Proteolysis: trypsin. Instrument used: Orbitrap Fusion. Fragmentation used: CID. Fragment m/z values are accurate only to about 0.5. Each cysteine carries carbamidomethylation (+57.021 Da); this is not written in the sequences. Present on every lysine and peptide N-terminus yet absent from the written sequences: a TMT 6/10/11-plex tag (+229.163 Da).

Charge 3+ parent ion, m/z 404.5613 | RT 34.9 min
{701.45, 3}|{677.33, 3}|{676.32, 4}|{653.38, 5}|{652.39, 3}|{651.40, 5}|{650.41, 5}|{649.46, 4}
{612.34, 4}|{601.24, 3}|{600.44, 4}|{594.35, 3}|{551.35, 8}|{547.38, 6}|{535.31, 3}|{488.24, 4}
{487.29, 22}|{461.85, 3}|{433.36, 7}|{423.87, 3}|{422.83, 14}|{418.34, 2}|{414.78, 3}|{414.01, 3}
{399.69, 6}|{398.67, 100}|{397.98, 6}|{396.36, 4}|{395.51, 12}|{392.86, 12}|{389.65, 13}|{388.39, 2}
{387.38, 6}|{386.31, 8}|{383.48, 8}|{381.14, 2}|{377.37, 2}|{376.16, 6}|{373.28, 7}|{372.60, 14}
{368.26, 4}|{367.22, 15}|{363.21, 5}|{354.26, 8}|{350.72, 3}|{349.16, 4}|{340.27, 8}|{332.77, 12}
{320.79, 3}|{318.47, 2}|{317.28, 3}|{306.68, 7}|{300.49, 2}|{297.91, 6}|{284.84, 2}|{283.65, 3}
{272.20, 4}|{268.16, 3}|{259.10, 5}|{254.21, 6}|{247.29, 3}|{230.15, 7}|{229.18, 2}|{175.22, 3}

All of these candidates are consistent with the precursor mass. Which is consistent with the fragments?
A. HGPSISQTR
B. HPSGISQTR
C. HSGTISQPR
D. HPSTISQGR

Pick C, HSGTISQPR. The b and y ions that match come to 4 for A, 4 for B, 12 for C and 6 for D.

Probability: 95%
Annotated peaks: 175.22 y(1), 272.20 y(2), 354.26 b(5)-H2O^2, 367.22 b(1), 368.26 b(1) M+1, 398.67 parent-H2O^3, 487.29 y(4), 488.24 y(4) M+1, 600.44 y(5), 612.34 b(4), 701.45 y(6)